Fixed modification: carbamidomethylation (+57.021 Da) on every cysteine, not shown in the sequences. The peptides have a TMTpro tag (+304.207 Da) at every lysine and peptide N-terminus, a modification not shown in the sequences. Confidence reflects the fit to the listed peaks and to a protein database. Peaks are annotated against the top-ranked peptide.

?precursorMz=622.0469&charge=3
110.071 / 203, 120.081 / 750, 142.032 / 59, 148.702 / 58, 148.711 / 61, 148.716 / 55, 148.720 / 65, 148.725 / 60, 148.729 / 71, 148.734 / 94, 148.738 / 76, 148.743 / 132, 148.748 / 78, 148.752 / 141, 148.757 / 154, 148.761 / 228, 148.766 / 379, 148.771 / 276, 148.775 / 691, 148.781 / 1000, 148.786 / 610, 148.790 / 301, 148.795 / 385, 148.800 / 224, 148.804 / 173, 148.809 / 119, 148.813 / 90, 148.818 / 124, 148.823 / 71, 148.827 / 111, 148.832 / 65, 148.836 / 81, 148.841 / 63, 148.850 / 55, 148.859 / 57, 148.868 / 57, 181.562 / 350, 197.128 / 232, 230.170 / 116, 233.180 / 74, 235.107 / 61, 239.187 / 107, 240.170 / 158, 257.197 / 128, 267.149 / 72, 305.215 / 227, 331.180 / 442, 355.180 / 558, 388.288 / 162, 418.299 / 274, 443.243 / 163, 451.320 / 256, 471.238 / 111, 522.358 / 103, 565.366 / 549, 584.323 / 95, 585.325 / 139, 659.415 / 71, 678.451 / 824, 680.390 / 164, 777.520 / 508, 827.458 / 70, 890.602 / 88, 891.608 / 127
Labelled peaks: 451.320 = y1+ +K, 680.390 = y3+ +DN, 827.458 = y4+ +F, 418.299 = b1+ +L, 565.366 = b2+ +F, 678.451 = b3+ +L, 777.520 = b4+ +V, 890.602 = b5+ +L, 585.325 = y7-NH3++, 120.081 = immonium F, 305.215 = cleaved tag
Shortlist:
1. LFLVLFFDNK (almost certain, 99%)
Molecular formula: C80[13C]14H144N14[15N]4O20 | Error: +1.8 ppm | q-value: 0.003 | Measured neutral mass: 1863.119 Da

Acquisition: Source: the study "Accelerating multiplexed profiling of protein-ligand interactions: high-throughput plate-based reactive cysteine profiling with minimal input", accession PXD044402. Source species: Homo sapiens. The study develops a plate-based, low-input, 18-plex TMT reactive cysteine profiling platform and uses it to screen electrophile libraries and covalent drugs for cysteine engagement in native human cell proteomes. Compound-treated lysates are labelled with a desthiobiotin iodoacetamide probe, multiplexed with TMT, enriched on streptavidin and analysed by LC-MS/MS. Sample details: strain: HEK293T; material: cell lysate; extract: DBIA-labelled cysteine peptides, streptavidin enrichment. enzyme=trypsin. Fragmentation by HCD; spectra measured on Orbitrap Eclipse.